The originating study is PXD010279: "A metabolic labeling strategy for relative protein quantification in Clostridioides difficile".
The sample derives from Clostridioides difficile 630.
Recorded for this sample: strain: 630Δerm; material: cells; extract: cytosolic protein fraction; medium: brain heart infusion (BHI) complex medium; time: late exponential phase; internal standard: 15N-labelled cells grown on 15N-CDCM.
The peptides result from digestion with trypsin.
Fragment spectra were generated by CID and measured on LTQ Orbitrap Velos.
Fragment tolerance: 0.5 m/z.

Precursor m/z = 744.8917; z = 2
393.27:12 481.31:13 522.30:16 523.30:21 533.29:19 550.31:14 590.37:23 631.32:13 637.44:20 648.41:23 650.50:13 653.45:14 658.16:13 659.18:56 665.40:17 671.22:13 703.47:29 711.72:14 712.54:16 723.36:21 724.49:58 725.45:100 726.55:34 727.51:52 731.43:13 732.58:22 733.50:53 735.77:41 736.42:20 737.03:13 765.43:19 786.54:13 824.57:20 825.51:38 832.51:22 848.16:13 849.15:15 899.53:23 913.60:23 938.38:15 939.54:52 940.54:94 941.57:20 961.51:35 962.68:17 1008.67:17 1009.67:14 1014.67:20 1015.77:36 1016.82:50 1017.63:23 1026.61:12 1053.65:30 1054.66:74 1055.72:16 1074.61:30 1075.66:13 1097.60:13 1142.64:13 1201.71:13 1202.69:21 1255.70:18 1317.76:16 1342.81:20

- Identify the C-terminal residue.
  Lysine, written K.

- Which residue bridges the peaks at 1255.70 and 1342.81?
  The spacing comes out at 87.11. That corresponds to serine (S), residue mass 87.03.

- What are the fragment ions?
  y5 = 590.37; y6 = 703.47; y7 = 832.51; y8 = 961.51; y8^2 = 481.31; y9 = 1074.61; y11^2 = 659.18; b7 = 786.54; b8 = 899.53; b9 = 1014.67; b10 = 1142.64; b11 = 1255.70; b12 = 1342.81; p-H2O^2 = 735.77; y8+i = 962.68; y9+i = 1075.66

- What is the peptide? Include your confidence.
  TAEILEEIDQLSK 99%

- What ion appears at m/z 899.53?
  At m/z 899.53 the ion is b8, which denotes the first 8 residues (TAEILEEI), charge 1+.

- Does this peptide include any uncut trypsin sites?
  It has none.

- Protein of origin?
  Dihydrolipoyl dehydrogenase (acoL, Q18CC1), residues 175 to 187.

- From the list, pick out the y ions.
  y5, y6, y7, y8, y9 and y11.